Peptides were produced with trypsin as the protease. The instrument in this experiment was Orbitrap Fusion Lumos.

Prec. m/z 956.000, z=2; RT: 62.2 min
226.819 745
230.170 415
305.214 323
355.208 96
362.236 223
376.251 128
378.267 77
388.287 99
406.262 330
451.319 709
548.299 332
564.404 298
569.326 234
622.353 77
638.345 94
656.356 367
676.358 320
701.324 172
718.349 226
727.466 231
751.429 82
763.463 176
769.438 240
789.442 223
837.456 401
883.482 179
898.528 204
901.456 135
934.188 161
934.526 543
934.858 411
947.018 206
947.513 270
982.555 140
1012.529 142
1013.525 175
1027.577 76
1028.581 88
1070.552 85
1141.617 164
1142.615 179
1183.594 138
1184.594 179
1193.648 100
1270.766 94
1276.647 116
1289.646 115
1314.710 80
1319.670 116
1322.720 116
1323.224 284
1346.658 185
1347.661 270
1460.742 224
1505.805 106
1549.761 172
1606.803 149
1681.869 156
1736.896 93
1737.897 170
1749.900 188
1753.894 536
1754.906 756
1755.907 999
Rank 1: (+304.21)-GPYGTVLSNPPYGER
ID confidence: 0.55
Other contenders: (+304.21)-GPYGTVISNPPYGER (0.35)
Precursor neutral mass: 1909.985 Da
Ion assignments, taking the likeliest candidate:
| m/z | ion |
|---|---|
| 305.21 | intact tag |
| 362.24 | b1 |
| 622.35 | b3 |
| 701.32 | y6-NH3 |
| 718.35 | y6 |
| 1193.65 | b9 |
| 1289.65 | y12 |
| 1549.76 | y14 |
| 1736.90 | b14 |
| 1737.90 | b14 isotope |
Probable second peptide in the scan: (+304.21)-TYSINEGNYIK(+304.21) [z=2] - y1 451.32, y2 564.40, b2 569.33, b3 656.36, y3 727.47, b4 769.44, b5 883.48, y5 898.53, b6 1012.53, y6 1027.58, y7 1141.62, b8 1183.59, b9 1346.66